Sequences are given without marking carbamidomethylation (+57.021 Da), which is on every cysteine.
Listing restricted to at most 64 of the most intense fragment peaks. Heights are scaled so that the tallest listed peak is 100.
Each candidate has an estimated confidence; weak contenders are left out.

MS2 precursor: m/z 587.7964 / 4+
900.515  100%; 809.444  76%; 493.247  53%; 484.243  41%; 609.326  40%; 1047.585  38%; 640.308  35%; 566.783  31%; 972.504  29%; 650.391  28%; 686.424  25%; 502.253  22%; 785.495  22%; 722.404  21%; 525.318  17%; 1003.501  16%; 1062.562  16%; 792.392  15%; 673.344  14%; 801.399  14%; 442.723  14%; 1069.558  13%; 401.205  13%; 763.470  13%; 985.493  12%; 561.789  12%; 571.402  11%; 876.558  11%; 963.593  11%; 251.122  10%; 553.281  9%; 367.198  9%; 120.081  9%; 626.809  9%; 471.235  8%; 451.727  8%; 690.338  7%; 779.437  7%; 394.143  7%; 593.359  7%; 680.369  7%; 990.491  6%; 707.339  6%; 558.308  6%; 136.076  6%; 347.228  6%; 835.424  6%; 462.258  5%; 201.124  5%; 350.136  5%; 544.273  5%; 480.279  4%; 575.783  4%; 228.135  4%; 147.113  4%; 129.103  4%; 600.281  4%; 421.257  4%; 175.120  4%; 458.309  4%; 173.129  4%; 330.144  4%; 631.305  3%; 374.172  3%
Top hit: HAVLHDQTTFEPYSIFDSLK
Confidence: 99%
Precursor error: +3.4 ppm | Cleavages seen: 14 of 19 | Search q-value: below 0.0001 | Protein match: 2-oxoglutarate dehydrogenase, mitochondrial (BN1205_103920, A0A125YTY5) | Residues: 758-777
Annotated peaks: y1 (147.113) | y3 (347.228) | y4 (462.258) | y5 (609.326) | y6 (722.404) | y7 (809.444) | y8 (972.504) | y9 (1069.558) | b4 (421.257) | b6 (673.344) | b7 (801.399) | b7^2 (401.205) | b8^2 (451.727) | b9 (1003.501) | b9^2 (502.253) | b10^2 (575.783) | b11^2 (640.308) | y1-H2O (129.103) | b8-H2O^2 (442.723) | b9-H2O (985.493) | b9-H2O^2 (493.247) | b10-H2O^2 (566.783) | b11-H2O^2 (631.305) | internal SI-CO (173.129) | internal SI (201.124) | internal FDS (350.136) | internal FEP (374.172) | imm(F) (120.081) | imm(Y) (136.076)

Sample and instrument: The study covers Homo sapiens and Toxoplasma gondii RH. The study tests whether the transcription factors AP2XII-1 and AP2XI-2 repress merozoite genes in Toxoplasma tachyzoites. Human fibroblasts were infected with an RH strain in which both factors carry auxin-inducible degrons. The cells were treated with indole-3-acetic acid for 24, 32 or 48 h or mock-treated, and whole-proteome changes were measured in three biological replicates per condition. The sample: strain: RH AP2XII-1 mAID / AP2XI-2 mAID; material: infected human foreskin fibroblast cells; genotype: AP2XII-1 and AP2XI-2 conditional double knockdown (auxin-inducible degron); treatment: indole-3-acetic acid (AP2 depletion); time: 48 h; medium: DMEM with 10% fetal bovine serum. Enzyme used for proteolysis: trypsin. MS used: Q Exactive HF.